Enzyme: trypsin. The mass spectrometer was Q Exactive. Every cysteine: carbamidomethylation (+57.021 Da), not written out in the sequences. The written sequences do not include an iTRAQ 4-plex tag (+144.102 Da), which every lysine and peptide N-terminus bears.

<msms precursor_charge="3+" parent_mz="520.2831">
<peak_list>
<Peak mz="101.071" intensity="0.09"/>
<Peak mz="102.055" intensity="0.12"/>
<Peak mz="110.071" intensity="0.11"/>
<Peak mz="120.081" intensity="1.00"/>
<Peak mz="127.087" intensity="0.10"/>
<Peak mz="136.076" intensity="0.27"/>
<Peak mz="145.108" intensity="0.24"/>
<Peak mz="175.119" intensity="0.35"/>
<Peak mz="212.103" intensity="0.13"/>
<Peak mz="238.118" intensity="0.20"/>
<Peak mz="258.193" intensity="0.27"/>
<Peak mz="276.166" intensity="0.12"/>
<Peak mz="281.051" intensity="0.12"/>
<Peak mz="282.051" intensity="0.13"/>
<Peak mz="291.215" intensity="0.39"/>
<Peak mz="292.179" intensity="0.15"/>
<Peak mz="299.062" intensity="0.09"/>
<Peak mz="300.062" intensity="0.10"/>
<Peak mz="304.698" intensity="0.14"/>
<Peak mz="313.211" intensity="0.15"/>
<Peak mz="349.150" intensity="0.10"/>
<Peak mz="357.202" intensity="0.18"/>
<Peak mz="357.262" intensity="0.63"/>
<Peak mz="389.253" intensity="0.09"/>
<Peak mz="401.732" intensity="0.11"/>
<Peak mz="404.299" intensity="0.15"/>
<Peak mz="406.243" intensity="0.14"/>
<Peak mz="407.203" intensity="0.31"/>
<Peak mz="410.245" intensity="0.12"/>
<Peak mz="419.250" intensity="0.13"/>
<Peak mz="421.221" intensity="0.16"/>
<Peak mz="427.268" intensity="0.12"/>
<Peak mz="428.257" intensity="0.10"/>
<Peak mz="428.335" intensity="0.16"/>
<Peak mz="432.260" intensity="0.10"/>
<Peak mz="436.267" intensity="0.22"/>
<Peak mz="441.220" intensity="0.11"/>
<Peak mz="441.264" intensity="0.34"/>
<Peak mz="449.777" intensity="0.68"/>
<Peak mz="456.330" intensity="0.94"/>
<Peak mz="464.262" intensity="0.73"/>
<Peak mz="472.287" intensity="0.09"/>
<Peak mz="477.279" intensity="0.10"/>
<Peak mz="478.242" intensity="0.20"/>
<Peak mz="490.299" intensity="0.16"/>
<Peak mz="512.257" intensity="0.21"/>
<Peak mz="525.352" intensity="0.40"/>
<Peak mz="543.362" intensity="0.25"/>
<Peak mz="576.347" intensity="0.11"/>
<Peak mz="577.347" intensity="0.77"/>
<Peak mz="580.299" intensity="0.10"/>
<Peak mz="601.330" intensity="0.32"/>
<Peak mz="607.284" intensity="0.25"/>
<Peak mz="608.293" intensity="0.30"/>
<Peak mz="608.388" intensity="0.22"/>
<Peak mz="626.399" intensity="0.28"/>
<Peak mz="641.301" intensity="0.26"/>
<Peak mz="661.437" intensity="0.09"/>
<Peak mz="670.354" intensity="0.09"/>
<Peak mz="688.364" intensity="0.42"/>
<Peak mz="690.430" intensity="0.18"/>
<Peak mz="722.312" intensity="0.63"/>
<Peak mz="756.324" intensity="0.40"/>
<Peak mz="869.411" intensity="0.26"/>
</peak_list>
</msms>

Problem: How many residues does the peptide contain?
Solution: It has 12 residues.

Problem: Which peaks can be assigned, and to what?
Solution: 175.119 (y1 +R), 441.220 (y3 +HE), 512.257 (y4 +A), 641.301 (y5 +E), 756.324 (y6 +D), 869.411 (y7 +L), 464.262 (b3 +YGV), 577.347 (b4 +I), 690.430 (b5 +I), 436.267 (a3), 102.055 (immonium E), 110.071 (immonium H), 136.076 (immonium Y), 145.108 (tag ion)

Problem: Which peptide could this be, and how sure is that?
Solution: YGVIILDEAHER (high, 99%)

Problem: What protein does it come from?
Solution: ATP-dependent RNA helicase DHX15 (Dhx15, O35286), residues 254 to 265.